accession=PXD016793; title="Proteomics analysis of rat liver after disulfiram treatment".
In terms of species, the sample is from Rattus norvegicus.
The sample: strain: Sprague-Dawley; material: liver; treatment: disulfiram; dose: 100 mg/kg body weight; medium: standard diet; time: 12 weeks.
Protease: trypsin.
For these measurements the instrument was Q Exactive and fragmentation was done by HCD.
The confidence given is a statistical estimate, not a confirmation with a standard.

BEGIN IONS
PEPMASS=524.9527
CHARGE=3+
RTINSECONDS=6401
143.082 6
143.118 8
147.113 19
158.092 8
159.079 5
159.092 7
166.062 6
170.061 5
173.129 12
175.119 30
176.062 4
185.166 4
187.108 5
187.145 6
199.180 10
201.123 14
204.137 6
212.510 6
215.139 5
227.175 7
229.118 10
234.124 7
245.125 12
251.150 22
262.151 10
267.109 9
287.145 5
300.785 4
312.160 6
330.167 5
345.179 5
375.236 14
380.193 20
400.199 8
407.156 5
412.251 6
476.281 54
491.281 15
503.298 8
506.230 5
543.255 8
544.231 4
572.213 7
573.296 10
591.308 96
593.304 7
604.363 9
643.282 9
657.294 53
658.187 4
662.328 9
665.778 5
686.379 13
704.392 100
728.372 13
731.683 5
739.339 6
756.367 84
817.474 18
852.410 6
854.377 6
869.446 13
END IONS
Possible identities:
#1 IHEYNVLLDTLSR: 0.99
Molecular formula: C70H113N19O22
Monoisotopic mass: 1571.8308 Da
Mass error: +3.5 ppm
Explained intensity: 76%
Bond coverage: 11 of 12
Protein's organism: Rattus norvegicus
Observed mass: 1571.836 Da
Stretches of unproven order: I1-H2
Fragment annotation: 158.092 [y(1)-NH3], 173.129 [int(LS-CO)], 175.119 [y(1)], 187.145 [int(TL-CO)], 199.180 [int(LL-CO)], 201.123 [int(LS)], 215.139 [int(TL)], 227.175 [int(LL)], 229.118 [int(LD)], 245.125 [y(2)-NH3], 251.150 [b(2)], 262.151 [y(2)], 267.109 [int(HE)], 330.167 [int(LDT)], 375.236 [y(3)], 380.193 [b(3)], 407.156 [int(EYN)], 476.281 [y(4)], 543.255 [b(4)], 573.296 [y(5)-H2O], 591.308 [y(5)], 657.294 [b(5)], 686.379 [y(6)-H2O], 704.392 [y(6)], 728.372 [a(6)], 739.339 [b(6)-NH3], 756.367 [b(6)], 817.474 [y(7)], 852.410 [b(7)-NH3], 869.446 [b(7)]